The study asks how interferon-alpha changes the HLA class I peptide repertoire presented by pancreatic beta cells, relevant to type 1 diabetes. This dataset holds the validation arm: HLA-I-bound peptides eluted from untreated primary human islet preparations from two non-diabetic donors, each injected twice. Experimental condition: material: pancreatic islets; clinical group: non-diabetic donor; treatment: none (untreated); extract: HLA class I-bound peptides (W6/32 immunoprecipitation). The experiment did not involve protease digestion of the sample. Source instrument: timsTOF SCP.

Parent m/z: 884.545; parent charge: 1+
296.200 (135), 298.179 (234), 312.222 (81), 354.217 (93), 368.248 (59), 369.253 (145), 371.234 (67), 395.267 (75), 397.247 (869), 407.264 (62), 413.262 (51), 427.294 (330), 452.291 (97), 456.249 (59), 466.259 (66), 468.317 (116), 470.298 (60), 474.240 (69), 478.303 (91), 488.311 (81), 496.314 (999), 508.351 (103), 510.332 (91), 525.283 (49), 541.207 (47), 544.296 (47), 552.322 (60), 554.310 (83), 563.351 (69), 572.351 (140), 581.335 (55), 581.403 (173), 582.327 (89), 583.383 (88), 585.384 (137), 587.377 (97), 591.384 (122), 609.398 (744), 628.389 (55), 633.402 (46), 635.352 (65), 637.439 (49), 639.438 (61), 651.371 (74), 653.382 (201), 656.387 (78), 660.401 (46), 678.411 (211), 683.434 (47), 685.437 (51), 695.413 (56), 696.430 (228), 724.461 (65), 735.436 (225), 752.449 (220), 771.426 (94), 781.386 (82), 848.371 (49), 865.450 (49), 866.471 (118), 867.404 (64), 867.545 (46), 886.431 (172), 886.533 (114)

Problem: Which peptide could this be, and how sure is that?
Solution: TPVVVLSGL, probability 0.99

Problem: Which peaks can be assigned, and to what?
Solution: 496.31 is b5; 397.25 is b4; 609.40 is b6; 298.18 is b3; 696.43 is b7; 735.44 is b8-H2O; 581.40 is a6; 369.25 is a4; 296.20 is internal-PVV; 591.38 is b6-H2O; 468.32 is a5; 508.35 is internal-PVVVL; 587.38 is y6; 478.30 is b5-H2O; 488.31 is y5; 395.27 is internal-PVVV; 371.23 is y4-H2O; 470.30 is y5-H2O

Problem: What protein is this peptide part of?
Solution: Cytochrome P450 1A1 (CYP1A1, P04798), residues 81 to 89.